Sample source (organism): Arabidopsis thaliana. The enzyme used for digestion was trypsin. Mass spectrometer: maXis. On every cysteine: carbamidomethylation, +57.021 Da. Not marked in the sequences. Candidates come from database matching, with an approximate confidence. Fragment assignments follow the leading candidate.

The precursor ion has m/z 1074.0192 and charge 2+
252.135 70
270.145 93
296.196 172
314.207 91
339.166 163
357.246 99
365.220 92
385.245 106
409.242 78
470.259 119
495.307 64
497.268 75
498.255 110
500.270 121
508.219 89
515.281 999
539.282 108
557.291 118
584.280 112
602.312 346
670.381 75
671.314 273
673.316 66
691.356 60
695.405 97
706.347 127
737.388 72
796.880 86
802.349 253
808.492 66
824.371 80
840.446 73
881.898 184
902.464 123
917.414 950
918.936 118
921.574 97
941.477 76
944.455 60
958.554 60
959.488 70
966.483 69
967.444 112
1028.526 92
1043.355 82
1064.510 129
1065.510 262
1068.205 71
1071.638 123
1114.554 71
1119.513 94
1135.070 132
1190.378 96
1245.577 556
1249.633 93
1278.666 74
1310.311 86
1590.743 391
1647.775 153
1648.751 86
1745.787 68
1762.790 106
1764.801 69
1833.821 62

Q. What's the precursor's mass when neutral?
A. Mass (neutral) 2146.024 Da, computed as (m/z − 1.00728) × 2.

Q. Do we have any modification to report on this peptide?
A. Yes. Modification list: deamidation on N5.

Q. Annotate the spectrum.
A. 584.28: y4, 671.31: y5 +S, 802.35: y6 +M, 1028.53: y8 +IL, 1245.58: y10 +GC, 1590.74: y13 +PTF, 1647.78: y14 +G, 1762.79: y15 +N(deam), 881.90: y15++, 1833.82: y16 +A, 917.41: y16++, 314.21: b3 +ITV, 385.25: b4 +A, 500.27: b5 +N(deam), 557.29: b6 +G, 902.46: b9 +PTF, 959.49: b10 +G, 1119.51: b11 +C, 1745.79: y15-NH3, 296.20: b3-H2O, 539.28: b6-H2O, 737.39: b8-H2O, 941.48: b10-H2O, 357.25: a4, 1065.51: precursor-NH3++

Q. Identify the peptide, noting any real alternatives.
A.
1. ITVAN(deam)GPTFGCILMSDFFR, 0.99

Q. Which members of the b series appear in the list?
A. b3, b4, b5, b6, b9, b10 and b11.